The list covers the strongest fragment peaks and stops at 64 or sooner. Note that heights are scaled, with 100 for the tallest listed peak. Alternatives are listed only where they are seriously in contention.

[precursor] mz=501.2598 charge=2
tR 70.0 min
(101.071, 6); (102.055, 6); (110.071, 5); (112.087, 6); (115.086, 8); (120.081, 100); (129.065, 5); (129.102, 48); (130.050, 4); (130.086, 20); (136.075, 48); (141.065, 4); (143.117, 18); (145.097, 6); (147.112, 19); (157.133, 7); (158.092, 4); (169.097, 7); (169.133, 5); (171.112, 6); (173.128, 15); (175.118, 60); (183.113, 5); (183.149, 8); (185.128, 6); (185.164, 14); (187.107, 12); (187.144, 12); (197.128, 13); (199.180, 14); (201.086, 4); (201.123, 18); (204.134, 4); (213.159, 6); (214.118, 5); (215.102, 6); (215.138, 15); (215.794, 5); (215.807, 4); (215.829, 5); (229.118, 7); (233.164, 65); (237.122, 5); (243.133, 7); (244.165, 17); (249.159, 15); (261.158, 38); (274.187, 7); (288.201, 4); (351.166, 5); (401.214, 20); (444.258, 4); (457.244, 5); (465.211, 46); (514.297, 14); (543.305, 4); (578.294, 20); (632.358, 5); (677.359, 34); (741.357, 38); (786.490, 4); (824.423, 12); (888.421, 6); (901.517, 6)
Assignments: 120.08 is immonium F; 233.16 is a_2; 136.08 is immonium Y; 129.10 is y_1-H2O; 465.21 is y_5; 261.16 is b_2; 741.36 is y_7; 677.36 is y_7-CH4SO; 401.21 is y_5-CH4SO; 130.09 is y_1-NH3; 578.29 is y_6; 147.11 is y_1; 143.12 is int. IG-CO; 514.30 is y_6-CH4SO; 187.11 is y_2-NH3; 824.42 is y_8-CH4SO; 888.42 is y_8; 171.11 is int. IG; 351.17 is y_3; 204.13 is y_2
ID: IFYIGGM[Oxidation]GK (99%)
Molecular formula: C47H72N10O12S
Theoretical neutral mass: 1000.5052 Da
Mass error: -0.1 ppm
Share of listed intensity explained: 60%
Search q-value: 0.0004
Order taken from the database: none

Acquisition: The peptides come from proteins digested with trypsin. Instrument | Q Exactive HF.